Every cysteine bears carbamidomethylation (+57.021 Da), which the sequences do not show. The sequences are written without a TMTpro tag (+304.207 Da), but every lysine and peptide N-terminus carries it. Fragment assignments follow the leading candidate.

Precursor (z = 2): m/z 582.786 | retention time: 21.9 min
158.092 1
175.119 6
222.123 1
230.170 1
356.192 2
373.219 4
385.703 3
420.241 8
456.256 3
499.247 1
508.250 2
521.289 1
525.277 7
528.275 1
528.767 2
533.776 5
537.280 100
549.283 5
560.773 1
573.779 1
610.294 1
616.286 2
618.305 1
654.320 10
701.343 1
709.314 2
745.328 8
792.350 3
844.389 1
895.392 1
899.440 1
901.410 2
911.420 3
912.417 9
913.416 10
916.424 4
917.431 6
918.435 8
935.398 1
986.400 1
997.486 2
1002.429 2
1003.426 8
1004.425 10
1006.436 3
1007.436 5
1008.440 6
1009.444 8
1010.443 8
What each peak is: 175.119: y1 | 373.219: y3 | 456.256: y4 | 616.286: y5 | 745.328: y6 | 420.241: b1 | 549.283: b2 | 709.314: b3 | 792.350: b4 | 158.092: y1-NH3 | 356.192: y3-NH3 | 521.289: a2 | 573.779: precursor-H2O++
Leading candidate: DECT(-h2o)PTR (90%)
Modified residues: dehydration on T4; Share of listed intensity explained: 17%; Bonds covered: 5 of 6; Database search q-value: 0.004; Source protein: U2 snRNP-associated SURP motif-containing protein (U2SURP, O15042); Location: 916-922; Taxon: Homo sapiens; Measured neutral mass: 1163.557 Da; Order taken from the database: P5-T6

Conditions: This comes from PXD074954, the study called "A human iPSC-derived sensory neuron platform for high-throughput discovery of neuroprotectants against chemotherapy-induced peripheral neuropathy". The specimen is from Homo sapiens. The study builds a human iPSC-derived sensory neuron model of paclitaxel-induced axon degeneration and screens kinase inhibitors for neuroprotection, identifying STE20 kinases (MAP4K4, MINK1, TNIK) as targets. This dataset holds the 24 high-pH reversed-phase fractions of one TMTpro 18plex phosphoproteome multiplex, in which the compared conditions are mixed within each run. Recorded for this sample: run type: fraction series; extract: Fe-NTA phosphopeptide enrichment; fraction: 17. enzyme=trypsin. Recorded with HCD fragmentation (instrument: Orbitrap Ascend).